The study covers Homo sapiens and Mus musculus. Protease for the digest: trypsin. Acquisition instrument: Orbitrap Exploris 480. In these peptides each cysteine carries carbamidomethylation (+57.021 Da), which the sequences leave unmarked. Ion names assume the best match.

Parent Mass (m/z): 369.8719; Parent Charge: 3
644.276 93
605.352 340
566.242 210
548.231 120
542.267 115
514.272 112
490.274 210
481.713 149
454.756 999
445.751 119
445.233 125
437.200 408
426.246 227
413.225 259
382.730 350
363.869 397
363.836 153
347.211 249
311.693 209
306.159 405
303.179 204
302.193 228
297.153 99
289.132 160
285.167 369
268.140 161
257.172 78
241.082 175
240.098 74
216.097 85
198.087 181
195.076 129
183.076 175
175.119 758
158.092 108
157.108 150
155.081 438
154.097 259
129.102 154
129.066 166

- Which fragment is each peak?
  175.119 (y1 +R), 311.693 (y5^2), 347.211 (y6^2 +A), 382.730 (y7^2 +A), 426.246 (y8^2 +S), 454.756 (y9^2 +G), 490.274 (y10^2 +A), 157.108 (y1-H2O), 158.092 (y1-NH3), 605.352 (y5-NH3), 303.179 (y5-NH3^2), 445.751 (y9-H2O^2), 183.076 (b2-NH3), 240.098 (b3-NH3), 363.869 (prec-H2O^3), 129.066 (internal-AG), 198.087 (internal-AGS-H2O), 216.097 (internal-AGS)

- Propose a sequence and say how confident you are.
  {"QAGSAAPRPPR": 0.99}
Probably co-isolated: RQQEEMMR, charge 3, m/z 369.84; its peaks: 285.167 (b2), 306.159 (y2), 413.225 (b3), 437.200 (y3), 542.267 (b4), 566.242 (y4)